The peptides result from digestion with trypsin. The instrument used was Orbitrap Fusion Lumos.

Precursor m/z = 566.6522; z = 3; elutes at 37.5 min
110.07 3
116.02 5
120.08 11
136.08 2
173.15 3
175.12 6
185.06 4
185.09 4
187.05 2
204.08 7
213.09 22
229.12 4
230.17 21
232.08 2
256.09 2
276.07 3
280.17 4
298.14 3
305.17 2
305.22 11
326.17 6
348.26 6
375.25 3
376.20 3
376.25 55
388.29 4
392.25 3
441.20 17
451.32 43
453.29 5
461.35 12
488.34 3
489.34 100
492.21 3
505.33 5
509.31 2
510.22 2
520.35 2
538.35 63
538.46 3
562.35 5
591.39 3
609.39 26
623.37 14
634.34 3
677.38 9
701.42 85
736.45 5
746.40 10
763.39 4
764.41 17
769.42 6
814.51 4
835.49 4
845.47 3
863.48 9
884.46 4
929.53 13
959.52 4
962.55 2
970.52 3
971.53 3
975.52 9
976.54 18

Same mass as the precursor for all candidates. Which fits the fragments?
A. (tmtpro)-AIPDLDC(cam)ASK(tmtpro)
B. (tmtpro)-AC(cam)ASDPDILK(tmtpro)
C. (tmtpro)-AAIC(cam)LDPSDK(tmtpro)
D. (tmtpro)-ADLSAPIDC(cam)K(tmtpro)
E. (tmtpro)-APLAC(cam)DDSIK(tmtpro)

Select A ((tmtpro)-AIPDLDC(cam)ASK(tmtpro)).

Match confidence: confident
Fragment assignments: int PD-CO = 185.09 | int C(cam)A-CO = 204.08 | int PD = 213.09 | int DL = 229.12 | int C(cam)A = 232.08 | int DC(cam) = 276.07 | whole tag = 305.22 | int IPD = 326.17 | a1 = 348.26 | b1 = 376.25 | int PDLD = 441.20 | y1 = 451.32 | a2 = 461.35 | b2 = 489.34 | y2-H2O = 520.35 | y2 = 538.35 | y3 = 609.39 | b4 = 701.42 | y4 = 769.42 | b5 = 814.51 | y5 = 884.46 | b6 = 929.53
Probably co-isolated: (tmtpro)-SIGDSVVIGDK(tmtpro)/3 at m/z 566.67, with b2 = 505.33 | b3 = 562.35 | y3 = 623.37 | b4 = 677.38 | y4 = 736.45 | b5 = 764.41 | b6 = 863.48 | b7 = 962.55